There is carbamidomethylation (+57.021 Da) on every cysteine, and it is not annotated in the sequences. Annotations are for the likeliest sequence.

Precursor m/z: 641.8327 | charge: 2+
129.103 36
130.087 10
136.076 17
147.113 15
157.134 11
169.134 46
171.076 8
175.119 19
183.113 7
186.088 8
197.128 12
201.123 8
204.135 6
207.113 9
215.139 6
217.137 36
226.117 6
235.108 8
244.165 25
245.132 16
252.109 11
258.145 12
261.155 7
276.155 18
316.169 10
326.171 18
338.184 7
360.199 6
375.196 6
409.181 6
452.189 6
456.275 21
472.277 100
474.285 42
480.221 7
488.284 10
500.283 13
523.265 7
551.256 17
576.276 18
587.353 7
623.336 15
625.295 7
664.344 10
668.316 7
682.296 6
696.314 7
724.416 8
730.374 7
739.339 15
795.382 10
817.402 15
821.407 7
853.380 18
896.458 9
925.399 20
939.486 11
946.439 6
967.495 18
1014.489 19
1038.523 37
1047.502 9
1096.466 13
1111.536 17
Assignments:
147.11 y(1) +K
261.16 y(2) +N
375.20 y(3) +N
488.28 y(4) +I
587.35 y(5) +V
724.42 y(6) +H
896.46 y(8) +GD
967.50 y(9) +A
1038.52 y(10) +A
245.13 b(2) +IM
316.17 b(3) +A
696.31 b(7)
795.38 b(8) +V
129.10 y(1)-H2O
130.09 y(1)-NH3
217.14 a(2)
668.32 a(7)
409.18 internal GDHV
Matches:
1. IMAAGDHVINNK (99%)
Chemical formula: C54H91N17O17S
Calculated monoisotopic mass: 1281.6500 Da
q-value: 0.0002
Source protein: RNA-binding protein squid isoform X1 (LOC408936, A0A7M7R4Y7)
Probably mixed in: ALDQNYSEANR, 2+, precursor 640.80. Ions: y(1) 175.12, y(3) 360.20, y(5) 576.28, y(6) 739.34, y(7) 853.38, y(9) 1096.47

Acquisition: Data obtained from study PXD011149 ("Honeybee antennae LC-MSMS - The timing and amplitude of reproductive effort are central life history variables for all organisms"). Species: Apis mellifera. Digestion was done with trypsin. MS instrument: Q Exactive.